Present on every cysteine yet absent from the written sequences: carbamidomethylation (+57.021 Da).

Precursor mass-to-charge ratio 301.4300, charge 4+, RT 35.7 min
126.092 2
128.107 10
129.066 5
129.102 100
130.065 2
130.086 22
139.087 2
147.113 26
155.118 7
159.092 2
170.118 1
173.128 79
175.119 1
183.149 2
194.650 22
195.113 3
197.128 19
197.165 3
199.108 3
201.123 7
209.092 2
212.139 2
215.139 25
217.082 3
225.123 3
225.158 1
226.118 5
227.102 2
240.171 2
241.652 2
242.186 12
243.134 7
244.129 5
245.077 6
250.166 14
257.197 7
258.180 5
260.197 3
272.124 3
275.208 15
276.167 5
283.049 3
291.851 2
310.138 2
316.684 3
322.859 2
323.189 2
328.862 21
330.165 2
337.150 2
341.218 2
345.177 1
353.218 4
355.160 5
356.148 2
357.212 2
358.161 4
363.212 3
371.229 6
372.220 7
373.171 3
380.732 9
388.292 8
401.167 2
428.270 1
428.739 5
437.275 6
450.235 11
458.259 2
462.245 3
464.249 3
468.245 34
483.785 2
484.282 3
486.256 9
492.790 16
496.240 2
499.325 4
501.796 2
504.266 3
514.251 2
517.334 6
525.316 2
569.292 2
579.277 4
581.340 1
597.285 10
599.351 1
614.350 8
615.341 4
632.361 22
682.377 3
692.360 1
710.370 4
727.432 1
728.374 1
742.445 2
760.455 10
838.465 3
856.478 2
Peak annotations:
* 147.113 = y1
* 275.208 = y2
* 388.292 = y3
* 194.650 = y3²⁺
* 517.334 = y4
* 632.361 = y5
* 316.684 = y5²⁺
* 760.455 = y6
* 380.732 = y6²⁺
* 437.275 = y7²⁺
* 291.851 = y7³⁺
* 501.796 = y8²⁺
* 201.123 = b2
* 330.165 = b3
* 129.102 = y1-H2O
* 130.086 = y1-NH3
* 257.197 = y2-H2O
* 258.180 = y2-NH3
* 499.325 = y4-H2O
* 250.166 = y4-H2O²⁺
* 614.350 = y5-H2O
* 742.445 = y6-H2O
* 372.220 = y6-NH3²⁺
* 428.270 = y7-H2O²⁺
* 492.790 = y8-H2O²⁺
* 173.128 = a2
* 215.139 = internal-IE-CO
* 217.082 = internal-DE-CO
* 225.123 = internal-IE-H2O
* 242.186 = internal-IK
* 243.134 = internal-IE
* 244.129 = internal-KD
* 245.077 = internal-DE
* 353.218 = internal-EIK-H2O
* 355.160 = internal-KDE-H2O
* 357.212 = internal-IKD
* 358.161 = internal-DEL
* 371.229 = internal-EIK
* 373.171 = internal-KDE
* 486.256 = internal-EIKD
Best match: SIEIKDELKK
Certainty: 0.99
Elemental formula: C53H95N13O18
Share of listed intensity explained: 68%
Bonds covered: 8 of 9
Protein: UPF0461 protein C5orf24 (C5orf24, Q7Z6I8)
Residues: 71-80
Species: Homo sapiens

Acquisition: The origin of the sample is Homo sapiens. Protein cleavage by trypsin. Fragmentation used: HCD.